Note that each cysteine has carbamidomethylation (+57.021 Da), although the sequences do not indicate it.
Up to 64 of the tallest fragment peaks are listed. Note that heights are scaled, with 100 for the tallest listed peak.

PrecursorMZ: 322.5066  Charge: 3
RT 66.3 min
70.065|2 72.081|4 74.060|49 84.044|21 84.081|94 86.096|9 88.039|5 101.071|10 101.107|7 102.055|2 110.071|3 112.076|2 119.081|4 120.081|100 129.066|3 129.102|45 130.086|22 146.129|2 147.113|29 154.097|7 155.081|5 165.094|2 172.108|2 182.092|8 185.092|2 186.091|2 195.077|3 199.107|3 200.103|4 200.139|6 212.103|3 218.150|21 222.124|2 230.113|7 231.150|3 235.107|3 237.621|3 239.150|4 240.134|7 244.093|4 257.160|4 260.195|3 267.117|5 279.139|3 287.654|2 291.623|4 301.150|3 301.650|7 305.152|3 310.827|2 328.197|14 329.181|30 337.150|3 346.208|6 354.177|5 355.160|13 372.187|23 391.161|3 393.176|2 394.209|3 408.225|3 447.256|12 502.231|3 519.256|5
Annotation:
  74.060 y1++
  84.044 Imm-Q-NH3
  84.081 Imm-K-NH3
  88.039 Imm-D
  101.071 Imm-Q
  101.107 a1
  120.081 b2-H2O++
  129.102 y1-H2O
  130.086 y1-NH3
  147.113 y1
  165.094 y3-NH3++
  172.108 internal QA-CO
  200.103 internal QA
  200.139 y2-H2O
  212.103 internal TQ-H2O
  218.150 y2
  230.113 internal TQ
  239.150 b2-H2O
  240.134 b2-NH3
  244.093 internal QD
  257.160 b2
  301.150 internal TQA
  301.650 b5-H2O++
  328.197 y3-H2O
  329.181 y3-NH3
  346.208 y3
  354.177 b3-H2O
  355.160 b3-NH3
  372.187 b3
  391.161 internal QDF
  447.256 y4
  502.231 b4-NH3
  519.256 b4
Match: KQDFTQAK (very high, 99%)
Precursor mass error: +0.2 ppm; Explained intensity: 84%; Bond coverage: 6 of 7; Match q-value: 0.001; Precursor neutral mass: 964.498 Da; Order not shown by the fragments: K1-Q2

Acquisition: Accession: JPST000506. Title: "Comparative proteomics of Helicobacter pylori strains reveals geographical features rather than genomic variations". Experimental condition: organism: Helicobacter pylori. The protein sample was treated with trypsin for digestion.